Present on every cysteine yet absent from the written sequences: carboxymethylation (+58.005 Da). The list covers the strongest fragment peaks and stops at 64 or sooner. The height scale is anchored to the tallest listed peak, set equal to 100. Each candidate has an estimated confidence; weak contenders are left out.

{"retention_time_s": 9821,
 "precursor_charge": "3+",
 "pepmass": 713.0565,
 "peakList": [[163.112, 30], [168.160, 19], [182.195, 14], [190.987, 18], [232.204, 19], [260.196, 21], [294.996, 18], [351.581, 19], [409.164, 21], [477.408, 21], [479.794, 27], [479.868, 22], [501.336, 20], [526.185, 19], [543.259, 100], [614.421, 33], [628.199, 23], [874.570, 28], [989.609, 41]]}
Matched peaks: 260.196: y2+, 501.336: y4+, 614.421: y5+, 874.570: y7+, 989.609: y8+
Hits: {"QLGGGTYTGEALDFILQIIK": "90%"}
PTMs: none | Chemical formula: C98H157N23O30 | Precursor error: +0.5 ppm | Bonds covered: 5 of 19 | Observed mass: 2136.148 Da | Order not shown by the fragments: Q1-L12, F14-I15, Q17-I18, I19-K20

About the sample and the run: This one is from Sus scrofa. Digest: trypsin. Mass spectrometer used: Orbitrap Fusion.